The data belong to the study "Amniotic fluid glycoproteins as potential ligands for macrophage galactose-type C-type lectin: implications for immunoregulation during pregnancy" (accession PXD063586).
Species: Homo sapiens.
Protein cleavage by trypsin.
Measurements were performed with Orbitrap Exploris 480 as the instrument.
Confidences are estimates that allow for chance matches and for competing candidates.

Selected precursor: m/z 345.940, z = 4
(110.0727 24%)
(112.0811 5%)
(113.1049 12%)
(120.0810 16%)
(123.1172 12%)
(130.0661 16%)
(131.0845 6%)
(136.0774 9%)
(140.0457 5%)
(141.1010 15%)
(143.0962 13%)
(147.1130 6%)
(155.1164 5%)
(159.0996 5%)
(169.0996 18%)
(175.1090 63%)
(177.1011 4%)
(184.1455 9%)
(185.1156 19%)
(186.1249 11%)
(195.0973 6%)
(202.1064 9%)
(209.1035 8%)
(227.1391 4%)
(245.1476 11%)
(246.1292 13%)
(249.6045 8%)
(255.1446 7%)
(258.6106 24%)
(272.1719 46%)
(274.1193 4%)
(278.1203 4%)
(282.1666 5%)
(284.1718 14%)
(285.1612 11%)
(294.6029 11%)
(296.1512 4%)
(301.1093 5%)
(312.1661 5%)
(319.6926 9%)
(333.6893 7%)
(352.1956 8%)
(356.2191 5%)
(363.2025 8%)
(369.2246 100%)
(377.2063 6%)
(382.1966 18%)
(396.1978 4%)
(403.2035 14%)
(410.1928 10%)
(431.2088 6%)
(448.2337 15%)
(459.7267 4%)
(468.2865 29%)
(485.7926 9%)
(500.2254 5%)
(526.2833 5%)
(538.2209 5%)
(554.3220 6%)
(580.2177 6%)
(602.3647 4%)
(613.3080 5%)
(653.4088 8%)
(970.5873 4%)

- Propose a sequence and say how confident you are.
    DSAHGFLK[Carbamidomethyl]VPPR (high, 90%)

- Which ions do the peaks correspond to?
  110.07 is imm. H, 120.08 is imm. F, 185.12 is y3²⁺, 255.14 is y2-NH3, 272.17 is y2, 352.20 is y3-NH3, 369.22 is y3, 468.29 is y4, 485.79 is y8²⁺, 554.32 is y9²⁺, 653.41 is y5, 970.59 is y8